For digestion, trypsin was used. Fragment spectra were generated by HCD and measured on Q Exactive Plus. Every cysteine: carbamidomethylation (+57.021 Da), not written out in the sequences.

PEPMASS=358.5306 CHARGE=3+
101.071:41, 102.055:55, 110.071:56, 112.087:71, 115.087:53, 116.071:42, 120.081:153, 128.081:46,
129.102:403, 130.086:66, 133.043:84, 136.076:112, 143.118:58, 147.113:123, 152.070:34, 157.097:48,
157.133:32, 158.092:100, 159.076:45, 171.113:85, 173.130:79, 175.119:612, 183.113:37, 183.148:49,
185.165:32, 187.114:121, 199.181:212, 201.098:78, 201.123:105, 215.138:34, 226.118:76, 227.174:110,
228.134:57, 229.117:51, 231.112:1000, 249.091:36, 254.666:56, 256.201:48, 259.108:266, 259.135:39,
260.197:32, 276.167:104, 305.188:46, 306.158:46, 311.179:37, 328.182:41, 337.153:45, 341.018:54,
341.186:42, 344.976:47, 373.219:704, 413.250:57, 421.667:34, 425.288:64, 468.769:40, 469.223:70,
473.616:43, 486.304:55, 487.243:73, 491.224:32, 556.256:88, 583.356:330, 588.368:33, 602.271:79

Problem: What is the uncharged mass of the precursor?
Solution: The value is 1072.570 Da, the product of (m/z − 1.00728) and 3.

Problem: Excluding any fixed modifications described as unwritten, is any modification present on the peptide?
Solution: Yes, as follows: oxidation on M1.

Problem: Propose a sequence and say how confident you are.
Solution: M[+15.9949]TNKPLPTR - 99%

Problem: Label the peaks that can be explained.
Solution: 175.119 is y1 | 276.167 is y2 | 373.219 is y3 | 187.114 is y3^2 | 486.304 is y4 | 583.356 is y5 | 413.250 is y7^2 | 249.091 is b2 | 491.224 is b4 | 158.092 is y1-17 | 112.087 is Imm-R-17

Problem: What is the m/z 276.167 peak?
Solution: The peak at m/z 276.167 is the ion y2, which here means the last 2 residues (TR), charge 1+.